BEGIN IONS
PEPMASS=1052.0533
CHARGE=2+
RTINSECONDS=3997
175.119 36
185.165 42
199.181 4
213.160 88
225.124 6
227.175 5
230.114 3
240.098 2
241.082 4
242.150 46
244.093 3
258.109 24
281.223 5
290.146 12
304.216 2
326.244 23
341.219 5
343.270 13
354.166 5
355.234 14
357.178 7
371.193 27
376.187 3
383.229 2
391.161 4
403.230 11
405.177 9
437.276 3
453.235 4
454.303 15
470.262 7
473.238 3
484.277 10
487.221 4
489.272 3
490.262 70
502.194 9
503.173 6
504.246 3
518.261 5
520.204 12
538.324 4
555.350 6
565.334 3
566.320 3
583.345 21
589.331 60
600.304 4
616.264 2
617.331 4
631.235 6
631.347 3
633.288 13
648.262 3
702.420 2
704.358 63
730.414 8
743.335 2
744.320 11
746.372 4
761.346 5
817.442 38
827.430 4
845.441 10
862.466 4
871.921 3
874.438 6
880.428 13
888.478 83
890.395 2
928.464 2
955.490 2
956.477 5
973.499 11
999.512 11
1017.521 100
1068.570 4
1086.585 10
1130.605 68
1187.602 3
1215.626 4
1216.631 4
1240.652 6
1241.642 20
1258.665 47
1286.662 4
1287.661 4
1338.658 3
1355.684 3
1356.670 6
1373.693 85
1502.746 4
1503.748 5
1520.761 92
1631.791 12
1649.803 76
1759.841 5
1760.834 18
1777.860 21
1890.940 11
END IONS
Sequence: VLLQEFDQLEALDVSLDR
Certainty: very high
Mods: none
Formula: C93H151N23O32
Mass error: +1.2 ppm
Matched intensity: 90%
Bonds covered: 16 of 17
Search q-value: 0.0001
Protein's organism: Synechocystis sp.
Residues whose order the peaks leave open: V1-L2
Assigned peaks:
y1	175.119
a2	185.165
LL-CO internal	199.181
b2	213.160
LL internal	227.175
QE-CO internal	230.114
QE-H2O internal	240.098
LQ internal	242.150
DQ internal	244.093
QE internal	258.109
y2	290.146
b3	326.244
LLQ internal	355.234
DQL internal	357.178
LQE internal	371.193
FDQ internal	391.161
y3	403.230
QEF internal	405.177
b4-NH3	437.276
b4	454.303
y4-NH3	473.238
LLQE internal	484.277
y4	490.262
FDQL internal	504.246
LQEF internal	518.261
QEFD internal	520.204
a5	555.350
b5-H2O	565.334
b5-NH3	566.320
b5	583.345
y5	589.331
a6	702.420
y6	704.358
b6	730.414
y7	817.442
b7-H2O	827.430
b7	845.441
y15-H2O^2+	880.428
y8	888.478
b8-H2O	955.490
b8-NH3	956.477
b8	973.499
y9-H2O	999.512
y9	1017.521
b9-H2O	1068.570
b9	1086.585
y10	1130.605
b10	1215.626
b10 13C	1216.631
y11-H2O	1240.652
y11-NH3	1241.642
y11	1258.665
b11	1286.662
b11 13C	1287.661
y12-H2O	1355.684
y12-NH3	1356.670
y12	1373.693
y13-H2O	1502.746
y13-H2O 13C	1503.748
y13	1520.761
y14-H2O	1631.791
y14	1649.803
y15-H2O	1759.841
y15-NH3	1760.834
y15	1777.860
y16	1890.940

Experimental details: Organism of origin: Synechocystis sp. PCC 6803 substr. GT-I. Bead-beating lysis in 8 M urea/TEAB, DTT/CAA reduction-alkylation, Lys-C then trypsin digestion, C18 Sep-Pak cleanup; nanoLC on 50 cm C18 column, 90 min gradient, Q Exactive HF data-dependent Top 8 acquisition. Conditions of this sample: strain: PCC 6803 substrain GT-I; material: cells; medium: BG-11; setting: turbidostat photobioreactor, artificial day-night light regime, 7% CO2. Digestion of the proteins employed trypsin. For these measurements the instrument was Q Exactive HF and fragmentation was done by HCD.